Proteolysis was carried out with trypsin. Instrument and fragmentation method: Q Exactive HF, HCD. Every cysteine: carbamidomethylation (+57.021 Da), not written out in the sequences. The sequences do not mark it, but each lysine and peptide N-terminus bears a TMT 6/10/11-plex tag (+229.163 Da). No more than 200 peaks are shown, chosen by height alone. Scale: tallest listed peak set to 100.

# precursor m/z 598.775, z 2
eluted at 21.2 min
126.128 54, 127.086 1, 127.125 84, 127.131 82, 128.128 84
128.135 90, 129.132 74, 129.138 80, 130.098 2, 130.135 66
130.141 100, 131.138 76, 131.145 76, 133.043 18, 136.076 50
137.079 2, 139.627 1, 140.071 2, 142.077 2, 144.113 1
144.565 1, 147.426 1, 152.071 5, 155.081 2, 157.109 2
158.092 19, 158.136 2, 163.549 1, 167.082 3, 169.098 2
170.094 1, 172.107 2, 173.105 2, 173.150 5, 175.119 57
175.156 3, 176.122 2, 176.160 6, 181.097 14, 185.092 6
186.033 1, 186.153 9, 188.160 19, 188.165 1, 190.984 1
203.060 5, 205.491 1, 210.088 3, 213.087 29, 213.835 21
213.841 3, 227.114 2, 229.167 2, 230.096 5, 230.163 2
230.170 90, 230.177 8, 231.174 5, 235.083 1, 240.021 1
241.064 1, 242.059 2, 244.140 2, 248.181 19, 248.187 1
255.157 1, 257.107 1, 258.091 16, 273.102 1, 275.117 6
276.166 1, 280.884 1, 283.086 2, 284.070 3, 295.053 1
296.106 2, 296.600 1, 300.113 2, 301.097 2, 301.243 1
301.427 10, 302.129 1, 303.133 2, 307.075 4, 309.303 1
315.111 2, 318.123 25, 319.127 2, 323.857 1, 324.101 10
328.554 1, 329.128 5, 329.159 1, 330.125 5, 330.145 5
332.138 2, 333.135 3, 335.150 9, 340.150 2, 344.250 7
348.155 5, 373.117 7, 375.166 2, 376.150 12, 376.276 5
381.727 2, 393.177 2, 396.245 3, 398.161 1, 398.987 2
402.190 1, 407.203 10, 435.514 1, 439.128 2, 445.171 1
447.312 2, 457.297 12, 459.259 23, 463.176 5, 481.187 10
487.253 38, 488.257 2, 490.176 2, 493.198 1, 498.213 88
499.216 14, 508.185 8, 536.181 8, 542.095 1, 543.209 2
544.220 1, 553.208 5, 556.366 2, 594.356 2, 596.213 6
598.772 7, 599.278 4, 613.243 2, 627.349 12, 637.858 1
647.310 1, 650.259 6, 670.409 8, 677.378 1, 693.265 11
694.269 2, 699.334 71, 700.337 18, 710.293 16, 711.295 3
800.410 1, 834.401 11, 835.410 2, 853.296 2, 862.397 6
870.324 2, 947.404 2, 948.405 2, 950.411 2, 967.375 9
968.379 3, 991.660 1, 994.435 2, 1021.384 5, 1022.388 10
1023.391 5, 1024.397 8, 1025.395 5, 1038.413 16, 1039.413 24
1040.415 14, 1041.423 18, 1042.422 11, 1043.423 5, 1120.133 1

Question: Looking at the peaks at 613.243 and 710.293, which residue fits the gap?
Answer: The separation is 97.050, consistent with proline (P) at residue mass 97.053.

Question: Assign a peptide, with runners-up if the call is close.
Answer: PCPDYCR
How sure: highly likely

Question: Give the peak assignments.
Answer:
m/z 175.119: y1 +R
m/z 335.150: y2 +C
m/z 498.213: y3 +Y
m/z 613.243: y4 +D
m/z 710.293: y5 +P
m/z 870.324: y6 +C
m/z 487.253: b2 +PC
m/z 699.334: b4 +PD
m/z 862.397: b5 +Y
m/z 157.109: y1-H2O
m/z 158.092: y1-NH3
m/z 318.123: y2-NH3
m/z 481.187: y3-NH3
m/z 596.213: y4-NH3
m/z 693.265: y5-NH3
m/z 853.296: y6-NH3
m/z 459.259: a2
m/z 834.401: a5
m/z 598.772: precursor²⁺
m/z 185.092: int(PD-CO)
m/z 213.087: int(PD)
m/z 230.096: int(CP-CO)
m/z 258.091: int(CP)
m/z 296.106: int(YC-CO)
m/z 324.101: int(YC)
m/z 373.117: int(CPD)
m/z 376.150: int(PDY)
m/z 439.128: int(DYC)
m/z 536.181: int(CPDY)
m/z 133.043: imm. C(cam)
m/z 136.076: imm. Y
m/z 230.170: tag ion
m/z 126.128: reporter ion
m/z 127.125: reporter ion
m/z 127.131: reporter ion
m/z 128.128: reporter ion
m/z 128.135: reporter ion
m/z 129.132: reporter ion
m/z 129.138: reporter ion
m/z 130.135: reporter ion
m/z 130.141: reporter ion
m/z 131.138: reporter ion
m/z 131.145: reporter ion
m/z 137.079: imm. Y M+1
m/z 176.122: y1 M+1
m/z 231.174: tag ion M+1
m/z 319.127: y2-NH3 M+1
m/z 488.257: b2 M+1
m/z 499.216: y3 M+1
m/z 599.278: precursor²⁺ M+1
m/z 694.269: y5-NH3 M+1
m/z 700.337: b4 M+1
m/z 711.295: y5 M+1
m/z 835.410: a5 M+1

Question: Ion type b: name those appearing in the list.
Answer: b2, b4 and b5.

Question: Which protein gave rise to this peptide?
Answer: Glypican-1 (Gpc1, Q9QZF2), residues 266 to 272.